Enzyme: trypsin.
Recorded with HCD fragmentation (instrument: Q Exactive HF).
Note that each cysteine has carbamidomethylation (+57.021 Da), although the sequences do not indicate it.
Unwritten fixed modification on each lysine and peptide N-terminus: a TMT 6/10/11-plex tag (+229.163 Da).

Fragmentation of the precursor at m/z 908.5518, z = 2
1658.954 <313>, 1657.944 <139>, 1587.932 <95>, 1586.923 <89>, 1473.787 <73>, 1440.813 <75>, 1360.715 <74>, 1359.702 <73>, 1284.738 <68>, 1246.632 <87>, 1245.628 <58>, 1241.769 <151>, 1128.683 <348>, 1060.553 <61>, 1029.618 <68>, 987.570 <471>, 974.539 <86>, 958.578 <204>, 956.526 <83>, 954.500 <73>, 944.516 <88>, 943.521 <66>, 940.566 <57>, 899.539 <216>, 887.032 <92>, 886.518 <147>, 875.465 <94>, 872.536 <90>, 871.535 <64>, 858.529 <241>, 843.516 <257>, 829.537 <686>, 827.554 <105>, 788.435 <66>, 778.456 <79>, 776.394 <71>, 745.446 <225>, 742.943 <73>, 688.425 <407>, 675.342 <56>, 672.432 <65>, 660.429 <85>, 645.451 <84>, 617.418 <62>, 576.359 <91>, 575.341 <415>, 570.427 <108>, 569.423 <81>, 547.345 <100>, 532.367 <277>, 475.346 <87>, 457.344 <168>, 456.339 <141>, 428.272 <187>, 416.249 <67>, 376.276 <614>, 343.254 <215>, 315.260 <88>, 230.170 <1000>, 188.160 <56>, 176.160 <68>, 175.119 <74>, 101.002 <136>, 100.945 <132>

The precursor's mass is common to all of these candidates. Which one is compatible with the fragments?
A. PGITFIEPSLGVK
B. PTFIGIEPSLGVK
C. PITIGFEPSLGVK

Option: B; peptide: PTFIGIEPSLGVK. Matching b and y ions: 11 for A, 15 for B and 11 for C.

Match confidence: 0.99
Peak annotations:
  230.170 tag ion
  376.276 y1+
  428.272 b2+
  475.346 y2+
  532.367 y3+
  547.345 a3+
  575.341 b3+
  645.451 y4+
  660.429 a4+
  688.425 b4+
  745.446 b5+
  829.537 y6+
  858.529 b6+
  940.566 y7-H2O+
  958.578 y7+
  987.570 b7+
  1128.683 y9+
  1241.769 y10+
  1284.738 b10+